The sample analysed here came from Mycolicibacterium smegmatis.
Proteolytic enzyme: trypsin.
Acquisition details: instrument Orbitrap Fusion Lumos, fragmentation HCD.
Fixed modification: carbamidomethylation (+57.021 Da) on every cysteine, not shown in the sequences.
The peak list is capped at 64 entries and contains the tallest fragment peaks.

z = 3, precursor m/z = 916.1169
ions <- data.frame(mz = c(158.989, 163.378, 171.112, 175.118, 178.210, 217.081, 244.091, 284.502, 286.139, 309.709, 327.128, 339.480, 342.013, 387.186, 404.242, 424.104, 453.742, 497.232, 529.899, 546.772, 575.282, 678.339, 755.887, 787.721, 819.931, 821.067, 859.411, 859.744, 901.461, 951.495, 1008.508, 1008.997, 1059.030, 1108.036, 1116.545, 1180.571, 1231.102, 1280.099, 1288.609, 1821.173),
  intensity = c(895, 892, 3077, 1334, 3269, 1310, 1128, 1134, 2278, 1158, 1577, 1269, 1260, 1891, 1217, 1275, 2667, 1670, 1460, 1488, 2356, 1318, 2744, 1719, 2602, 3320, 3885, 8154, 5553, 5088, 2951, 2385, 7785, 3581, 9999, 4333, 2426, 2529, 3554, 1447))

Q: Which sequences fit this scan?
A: AVDTQDTDVYKTFIGADFIEEGRR 99%

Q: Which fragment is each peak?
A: b2 = 171.112 | y1 = 175.118 | internal-DT = 217.081 | internal-QD = 244.091 | b3 = 286.139 | b4 = 387.186 | y7 2+ = 453.742 | b5-H2O = 497.232 | y9 2+ = 546.772 | y10 2+ = 575.282 | y13 2+ = 755.887 | y14 2+ = 819.931 | y21 3+ = 821.067 | y22 3+ = 859.411 | y22 3+ iso1 = 859.744 | y15 2+ = 901.461 | y17 2+ = 1008.508 | y18 2+ = 1059.030 | y19-NH3 2+ = 1108.036 | y19 2+ = 1116.545 | y20 2+ = 1180.571 | y21 2+ = 1231.102 | y22-NH3 2+ = 1280.099 | y22 2+ = 1288.609